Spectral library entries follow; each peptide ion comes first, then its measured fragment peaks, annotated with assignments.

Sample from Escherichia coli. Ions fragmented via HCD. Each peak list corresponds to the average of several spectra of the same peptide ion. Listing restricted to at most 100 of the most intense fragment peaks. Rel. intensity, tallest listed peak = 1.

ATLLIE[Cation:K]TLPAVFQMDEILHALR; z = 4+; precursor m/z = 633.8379
* m/z 496.3004 intensidad 1.000 y4
* m/z 359.2401 intensidad 0.753 y3
* m/z 175.1191 intensidad 0.665 y1
* m/z 120.0809 intensidad 0.639 imm F
* m/z 609.3820 intensidad 0.628 y5
* m/z 841.4137 intensidad 0.615
* m/z 110.0713 intensidad 0.607 imm H
* m/z 248.6534 intensidad 0.516 y4(2+)
* m/z 268.1657 intensidad 0.444 b3-H2O
* m/z 805.4190 intensidad 0.417
* m/z 159.0918 intensidad 0.289
* m/z 805.9074 intensidad 0.272
* m/z 692.3280 intensidad 0.246
* m/z 892.4325 intensidad 0.244
* m/z 157.1337 intensidad 0.230 int(AL-CO)
* m/z 199.1808 intensidad 0.221
* m/z 169.0974 intensidad 0.211 int(PA)
* m/z 209.1035 intensidad 0.201 int(HA)
* m/z 288.2028 intensidad 0.200 y2
* m/z 173.0923 intensidad 0.185 b2
* m/z 185.1287 intensidad 0.179 int(AL)
* m/z 851.5104 intensidad 0.179 y7
* m/z 905.9336 intensidad 0.177
* m/z 722.4614 intensidad 0.176 y6
* m/z 891.9429 intensidad 0.175
* m/z 376.6970 intensidad 0.172
* m/z 1097.5774 intensidad 0.170 y9
* m/z 966.5435 intensidad 0.164 y8
* m/z 517.2846 intensidad 0.164
* m/z 145.0973 intensidad 0.162 a2
* m/z 215.1390 intensidad 0.162 int(TL)
* m/z 102.0546 intensidad 0.162 imm E
* m/z 136.0756 intensidad 0.157
* m/z 769.9059 intensidad 0.153
* m/z 187.1442 intensidad 0.151 int(TL-CO)
* m/z 170.0601 intensidad 0.150
* m/z 276.1345 intensidad 0.148 int(FQ)
* m/z 302.1505 intensidad 0.144
* m/z 367.3016 intensidad 0.142
* m/z 566.8181 intensidad 0.131
* m/z 171.1499 intensidad 0.128
* m/z 198.1496 intensidad 0.127
* m/z 129.1023 intensidad 0.120
* m/z 531.2827 intensidad 0.120
* m/z 687.7184 intensidad 0.119
* m/z 495.7651 intensidad 0.118
* m/z 663.3612 intensidad 0.116
* m/z 755.3651 intensidad 0.116
* m/z 640.3525 intensidad 0.115
* m/z 777.4209 intensidad 0.114
* m/z 819.9020 intensidad 0.113
* m/z 839.9151 intensidad 0.112
* m/z 147.1131 intensidad 0.111
* m/z 704.3848 intensidad 0.106
* m/z 245.0764 intensidad 0.105 int(DE)
* m/z 479.2740 intensidad 0.104 y4-NH3
* m/z 251.1506 intensidad 0.104 int(LH)
* m/z 839.4091 intensidad 0.099
* m/z 286.1767 intensidad 0.097 b3
* m/z 165.1025 intensidad 0.093
* m/z 143.1178 intensidad 0.090 int(AV-CO)
* m/z 158.0926 intensidad 0.088 y1-NH3
* m/z 326.1723 intensidad 0.086
* m/z 305.1965 intensidad 0.078 y5(2+)
* m/z 832.4085 intensidad 0.078
* m/z 967.5339 intensidad 0.077 y8 13C
* m/z 130.0859 intensidad 0.076
* m/z 433.2414 intensidad 0.075
* m/z 104.0526 intensidad 0.074 imm M
* m/z 718.8841 intensidad 0.074
* m/z 458.2331 intensidad 0.071
* m/z 580.8173 intensidad 0.069
* m/z 219.1491 intensidad 0.069 int(VF-CO)
* m/z 247.1436 intensidad 0.068 int(VF)
* m/z 271.1750 intensidad 0.068 y2-NH3
* m/z 155.0816 intensidad 0.068 b2-H2O
* m/z 201.1234 intensidad 0.067
* m/z 243.1353 intensidad 0.066 int(EI)
* m/z 171.1131 intensidad 0.066 int(AV)
* m/z 100.0756 intensidad 0.064
* m/z 946.5058 intensidad 0.063
* m/z 945.5112 intensidad 0.062
* m/z 181.1092 intensidad 0.061 int(HA-CO)
* m/z 101.0708 intensidad 0.056 imm Q
* m/z 197.1288 intensidad 0.048 int(TL-H2O)
Estimated probability: 99%

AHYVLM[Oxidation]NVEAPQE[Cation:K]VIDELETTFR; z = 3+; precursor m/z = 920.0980
* m/z 209.1036 intensidad 1.000 b2
* m/z 372.1666 intensidad 0.536 b3
* m/z 292.1296 intensidad 0.448
* m/z 175.1192 intensidad 0.380 y1
* m/z 192.0771 intensidad 0.316
* m/z 181.1088 intensidad 0.293 a2
* m/z 646.3548 intensidad 0.287
* m/z 221.0922 intensidad 0.276
* m/z 110.0714 intensidad 0.256 imm H
* m/z 895.4567 intensidad 0.245 y7
* m/z 120.0808 intensidad 0.213 imm F
* m/z 166.0613 intensidad 0.210
* m/z 418.2416 intensidad 0.193
* m/z 1010.4830 intensidad 0.178 y8
* m/z 136.0764 intensidad 0.171 imm Y
* m/z 722.8282 intensidad 0.165
* m/z 1162.5818 intensidad 0.156
* m/z 129.1027 intensidad 0.155
* m/z 348.1897 intensidad 0.151
* m/z 193.0968 intensidad 0.151
* m/z 1123.5631 intensidad 0.138 y9
* m/z 759.4396 intensidad 0.131
* m/z 254.1514 intensidad 0.124
* m/z 261.1567 intensidad 0.122
* m/z 524.2951 intensidad 0.119
* m/z 1113.0360 intensidad 0.114
* m/z 471.2337 intensidad 0.113 b4
* m/z 197.1286 intensidad 0.111
* m/z 1243.5956 intensidad 0.108
* m/z 766.4040 intensidad 0.107 y6
* m/z 524.2196 intensidad 0.104
* m/z 461.2752 intensidad 0.103
* m/z 736.8277 intensidad 0.100
* m/z 136.0876 intensidad 0.094
* m/z 363.1682 intensidad 0.094
* m/z 1222.6187 intensidad 0.094 y10
* m/z 1161.5994 intensidad 0.093
* m/z 896.4479 intensidad 0.093 y7 13C
* m/z 672.3095 intensidad 0.090
* m/z 301.1313 intensidad 0.090 int(HY)
* m/z 877.4417 intensidad 0.086 y7-H2O
* m/z 510.2349 intensidad 0.085
* m/z 1162.0597 intensidad 0.084
* m/z 653.3269 intensidad 0.084 y5
* m/z 1056.4733 intensidad 0.079 b9-NH3
* m/z 589.3342 intensidad 0.078
* m/z 1090.5118 intensidad 0.078
* m/z 1363.6866 intensidad 0.077
* m/z 169.1341 intensidad 0.077
* m/z 445.7138 intensidad 0.073
* m/z 872.5280 intensidad 0.073
* m/z 256.1677 intensidad 0.071
* m/z 147.1137 intensidad 0.067
* m/z 476.2542 intensidad 0.065
* m/z 786.3724 intensidad 0.064
* m/z 226.1198 intensidad 0.063 int(PQ)
* m/z 215.1405 intensidad 0.063
* m/z 1214.5913 intensidad 0.063
* m/z 185.1295 intensidad 0.063
* m/z 993.4625 intensidad 0.062 y8-NH3
* m/z 318.1476 intensidad 0.062
* m/z 112.0874 intensidad 0.062 imm R-NH3
* m/z 900.9208 intensidad 0.061
* m/z 273.1360 intensidad 0.061 int(HY-CO)
* m/z 843.4028 intensidad 0.060 y14(2+)
* m/z 183.1502 intensidad 0.060
* m/z 1124.5813 intensidad 0.059 y9 13C
* m/z 1047.4904 intensidad 0.058
* m/z 187.1449 intensidad 0.058
* m/z 1234.6091 intensidad 0.057
* m/z 443.2402 intensidad 0.056 a4
* m/z 431.2304 intensidad 0.056
* m/z 616.7955 intensidad 0.056
* m/z 405.2187 intensidad 0.056 y3-H2O
* m/z 851.4317 intensidad 0.055
* m/z 584.3291 intensidad 0.055 b5
* m/z 406.2138 intensidad 0.055 y3-NH3
* m/z 1116.5846 intensidad 0.054
* m/z 1140.5571 intensidad 0.054
* m/z 247.1089 intensidad 0.054
* m/z 1112.5397 intensidad 0.053
* m/z 829.4147 intensidad 0.053
* m/z 754.8398 intensidad 0.053
* m/z 899.4310 intensidad 0.053
* m/z 305.1628 intensidad 0.052 y2-NH3
* m/z 1153.5649 intensidad 0.052
* m/z 1005.9625 intensidad 0.052 y17-NH3(2+)
* m/z 1333.6740 intensidad 0.051
* m/z 158.0933 intensidad 0.051 y1-NH3
* m/z 532.3136 intensidad 0.051
* m/z 875.4465 intensidad 0.051
* m/z 423.2371 intensidad 0.050 y3
* m/z 701.3328 intensidad 0.050
* m/z 1576.8217 intensidad 0.050
* m/z 658.3073 intensidad 0.050
* m/z 157.1344 intensidad 0.049
* m/z 843.8928 intensidad 0.049 y14(2+) 13C
* m/z 785.8694 intensidad 0.049
* m/z 524.7358 intensidad 0.048
* m/z 130.0866 intensidad 0.048
Estimated probability: 98%

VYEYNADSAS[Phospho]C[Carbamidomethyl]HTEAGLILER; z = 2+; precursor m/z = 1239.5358
* m/z 1190.5464 intensidad 1.000 p-H3PO4(2+)
* m/z 1525.7417 intensidad 0.599 y14-H3PO4
* m/z 1182.0399 intensidad 0.541
* m/z 417.2450 intensidad 0.484 y3
* m/z 771.4715 intensidad 0.459 y7
* m/z 1001.5617 intensidad 0.452 y9
* m/z 175.1189 intensidad 0.433 y1
* m/z 1640.7684 intensidad 0.403 y15-H3PO4
* m/z 392.1811 intensidad 0.394 b3
* m/z 700.4345 intensidad 0.394 y6
* m/z 263.1387 intensidad 0.384 b2
* m/z 1438.7098 intensidad 0.353 y13-H3PO4
* m/z 235.1439 intensidad 0.332 a2
* m/z 900.5137 intensidad 0.313 y8
* m/z 1181.5417 intensidad 0.289
* m/z 1138.6208 intensidad 0.274 y10
* m/z 1367.6718 intensidad 0.274 y12-H3PO4
* m/z 530.3292 intensidad 0.270 y4
* m/z 994.9583 intensidad 0.269 y18-H3PO4(2+)
* m/z 1711.8063 intensidad 0.246 y16-H3PO4
* m/z 763.3739 intensidad 0.216 y14-H3PO4(2+)
* m/z 304.1613 intensidad 0.200 y2
* m/z 1825.8472 intensidad 0.191 y17-H3PO4
* m/z 1298.6506 intensidad 0.179 y11
* m/z 913.4271 intensidad 0.174 y17-H3PO4(2+)
* m/z 1059.4795 intensidad 0.162 y19-H3PO4(2+)
* m/z 856.4076 intensidad 0.125 y16-H3PO4(2+)
* m/z 1050.4742 intensidad 0.108
* m/z 1141.5134 intensidad 0.107
* m/z 1173.0321 intensidad 0.100
* m/z 855.3504 intensidad 0.093 b7
* m/z 820.8873 intensidad 0.088 y15-H3PO4(2+)
* m/z 986.4521 intensidad 0.084
* m/z 1623.7371 intensidad 0.084
* m/z 1609.6173 intensidad 0.080 b14-H3PO4
* m/z 740.3242 intensidad 0.076 b6
* m/z 1964.8473 intensidad 0.076
* m/z 643.4124 intensidad 0.072 y5
* m/z 389.1451 intensidad 0.068
* m/z 278.1133 intensidad 0.060 int(YN)
* m/z 464.1769 intensidad 0.059 int(YNAD)
Estimated probability: 95%